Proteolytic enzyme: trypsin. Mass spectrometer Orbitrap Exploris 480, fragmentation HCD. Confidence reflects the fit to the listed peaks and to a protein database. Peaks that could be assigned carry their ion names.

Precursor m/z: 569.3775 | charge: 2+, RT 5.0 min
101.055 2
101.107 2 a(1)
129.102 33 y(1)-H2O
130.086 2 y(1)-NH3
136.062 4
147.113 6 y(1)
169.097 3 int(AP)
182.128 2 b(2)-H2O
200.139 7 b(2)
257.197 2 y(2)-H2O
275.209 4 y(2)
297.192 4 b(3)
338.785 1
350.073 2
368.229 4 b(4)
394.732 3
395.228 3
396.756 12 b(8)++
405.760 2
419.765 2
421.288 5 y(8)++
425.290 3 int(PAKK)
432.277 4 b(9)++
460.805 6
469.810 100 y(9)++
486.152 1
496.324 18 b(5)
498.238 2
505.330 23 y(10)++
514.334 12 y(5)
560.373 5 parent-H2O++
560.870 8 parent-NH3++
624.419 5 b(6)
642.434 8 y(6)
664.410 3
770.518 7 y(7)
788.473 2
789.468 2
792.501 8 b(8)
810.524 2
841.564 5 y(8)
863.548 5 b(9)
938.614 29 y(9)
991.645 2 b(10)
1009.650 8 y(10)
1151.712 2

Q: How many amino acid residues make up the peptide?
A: Number of residues: 11.

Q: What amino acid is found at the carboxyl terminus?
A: Lysine (K)

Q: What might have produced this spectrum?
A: KAPAKKPAAKK, very high

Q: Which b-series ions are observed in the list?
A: b2, b3, b4, b5, b6, b8, b9 and b10.

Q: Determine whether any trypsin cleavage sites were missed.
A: It contains 3, located after K1, K5 and K10.

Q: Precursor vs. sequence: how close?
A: Theoretical m/z = 569.3770, thus error = +1.0 ppm.